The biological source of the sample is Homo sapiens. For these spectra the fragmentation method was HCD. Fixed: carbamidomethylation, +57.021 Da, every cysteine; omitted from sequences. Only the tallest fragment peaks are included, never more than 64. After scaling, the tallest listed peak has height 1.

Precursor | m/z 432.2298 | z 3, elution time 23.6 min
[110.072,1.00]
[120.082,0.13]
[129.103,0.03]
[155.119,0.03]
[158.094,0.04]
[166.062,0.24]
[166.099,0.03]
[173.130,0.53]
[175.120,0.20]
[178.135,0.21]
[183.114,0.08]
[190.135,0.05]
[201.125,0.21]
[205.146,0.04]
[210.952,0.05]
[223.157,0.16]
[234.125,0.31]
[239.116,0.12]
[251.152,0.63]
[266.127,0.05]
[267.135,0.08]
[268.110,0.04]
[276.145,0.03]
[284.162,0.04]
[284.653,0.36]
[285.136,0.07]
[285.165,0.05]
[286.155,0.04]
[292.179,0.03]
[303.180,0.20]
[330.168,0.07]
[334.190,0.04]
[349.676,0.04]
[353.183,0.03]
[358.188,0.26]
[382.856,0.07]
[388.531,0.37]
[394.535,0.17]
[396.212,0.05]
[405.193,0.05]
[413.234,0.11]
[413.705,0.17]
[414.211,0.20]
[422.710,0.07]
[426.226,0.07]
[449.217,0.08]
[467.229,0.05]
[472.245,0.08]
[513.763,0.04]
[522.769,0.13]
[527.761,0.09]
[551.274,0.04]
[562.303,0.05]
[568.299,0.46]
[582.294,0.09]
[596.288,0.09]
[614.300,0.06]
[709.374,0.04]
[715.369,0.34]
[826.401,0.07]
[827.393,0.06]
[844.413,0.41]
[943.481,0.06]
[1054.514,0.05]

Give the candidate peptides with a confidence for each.
LHTVEFHQQR
ID confidence: confident, 99%

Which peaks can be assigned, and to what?
110.072 [H immonium]; 251.152 [b2+]; 173.130 [internal-TV-CO]; 568.299 [y4+]; 844.413 [y6+]; 284.653 [y4++]; 715.369 [y5+]; 358.188 [y5++]; 201.125 [internal-TV]; 175.120 [y1+]; 303.180 [y2+]; 414.211 [y3-NH3+]; 413.705 [y6-H2O++]; 394.535 [y9+++]; 223.157 [a2+]; 522.769 [y8++]; 120.082 [F immonium]; 239.116 [internal-HT]; 582.294 [y9-H2O++]; 472.245 [y7++]; 183.114 [internal-TV-H2O]; 285.136 [internal-FH]; 422.710 [y6++]; 826.401 [y6-H2O+]; 330.168 [internal-TVE]; 426.226 [p-H2O+++]; 827.393 [y6-NH3+]; 943.481 [y7+]; 467.229 [internal-HTVE]; 266.127 [internal-HQ]; 562.303 [b5-H2O+]; 334.190 [b3-H2O+]; 709.374 [b6-H2O+]; 158.094 [y1-NH3+]; 349.676 [y5-NH3++]; 551.274 [y4-NH3+]; 286.155 [y2-NH3+]; 513.763 [y8-H2O++]